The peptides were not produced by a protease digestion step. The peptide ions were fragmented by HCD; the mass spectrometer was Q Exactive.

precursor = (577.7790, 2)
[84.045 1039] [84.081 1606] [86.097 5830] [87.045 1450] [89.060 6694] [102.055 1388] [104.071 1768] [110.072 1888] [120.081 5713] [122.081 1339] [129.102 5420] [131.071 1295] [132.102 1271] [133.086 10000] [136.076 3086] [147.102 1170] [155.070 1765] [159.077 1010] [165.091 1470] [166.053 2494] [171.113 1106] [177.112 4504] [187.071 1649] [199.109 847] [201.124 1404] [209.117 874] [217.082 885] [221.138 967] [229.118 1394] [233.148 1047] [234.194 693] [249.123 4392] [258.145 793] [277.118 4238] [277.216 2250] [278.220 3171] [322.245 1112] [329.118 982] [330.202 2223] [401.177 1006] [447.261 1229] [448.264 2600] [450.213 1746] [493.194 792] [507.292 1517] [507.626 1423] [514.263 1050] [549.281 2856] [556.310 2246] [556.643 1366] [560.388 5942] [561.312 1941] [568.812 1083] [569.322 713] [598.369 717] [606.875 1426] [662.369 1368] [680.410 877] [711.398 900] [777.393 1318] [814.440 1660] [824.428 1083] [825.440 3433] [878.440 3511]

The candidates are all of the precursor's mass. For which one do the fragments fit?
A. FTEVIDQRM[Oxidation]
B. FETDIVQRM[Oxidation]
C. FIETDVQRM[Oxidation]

B - FETDIVQRM[Oxidation].

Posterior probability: 99%
What each peak is: 166.05: y1; 450.21: y3; 549.28: y4; 662.37: y5; 777.39: y6; 878.44: y7; 277.12: b2; 493.19: b4; 598.37: y5-CH4SO; 814.44: y7-CH4SO; 249.12: a2; 84.05: Imm-E-H2O; 86.10: Imm-L/I; 102.06: Imm-E; 120.08: Imm-F